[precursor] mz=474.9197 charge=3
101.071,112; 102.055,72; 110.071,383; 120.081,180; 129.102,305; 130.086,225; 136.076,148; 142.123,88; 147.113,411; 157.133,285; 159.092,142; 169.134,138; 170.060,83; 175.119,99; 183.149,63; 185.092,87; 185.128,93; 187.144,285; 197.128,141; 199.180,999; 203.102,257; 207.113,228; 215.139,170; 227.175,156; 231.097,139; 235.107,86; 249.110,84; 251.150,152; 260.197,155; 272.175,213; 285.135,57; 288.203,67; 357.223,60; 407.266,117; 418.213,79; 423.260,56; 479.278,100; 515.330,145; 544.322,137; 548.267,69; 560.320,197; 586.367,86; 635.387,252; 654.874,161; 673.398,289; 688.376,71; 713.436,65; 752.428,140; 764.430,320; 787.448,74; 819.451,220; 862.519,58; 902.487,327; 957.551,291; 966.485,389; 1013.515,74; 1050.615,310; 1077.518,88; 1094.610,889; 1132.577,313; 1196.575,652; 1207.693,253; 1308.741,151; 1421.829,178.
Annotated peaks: 199.180 a2, 1196.575 y9, 147.113 y1, 966.485 y7, 110.071 imm H, 902.487 y7-64, 1132.577 y9-64, 129.102 y1-18, 130.086 y1-17, 819.451 y6, 120.081 imm F, 227.175 b2, 260.197 y2, 544.322 y4, 407.266 y3, 101.071 imm Q, 1077.518 y8-18, 102.055 imm E, 548.267 y8^2+
Possible sequences:
* LITEM(+15.99)FQHFLK (confidence 98%)
Modifications: oxidation on M5; Formula: C67H103N15O17S; Monoisotopic mass: 1421.7377 Da; Precursor error: -0.3 ppm; Matched intensity: 42%; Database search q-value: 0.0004; Order not fixed by the main ion series: F6-Q7

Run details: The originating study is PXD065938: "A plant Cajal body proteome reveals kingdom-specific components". Sample origin: Nicotiana benthamiana. enzyme=trypsin. These are deconvoluted peaks, so an ion of higher charge, the precursor included, can appear at its 1+ m/z.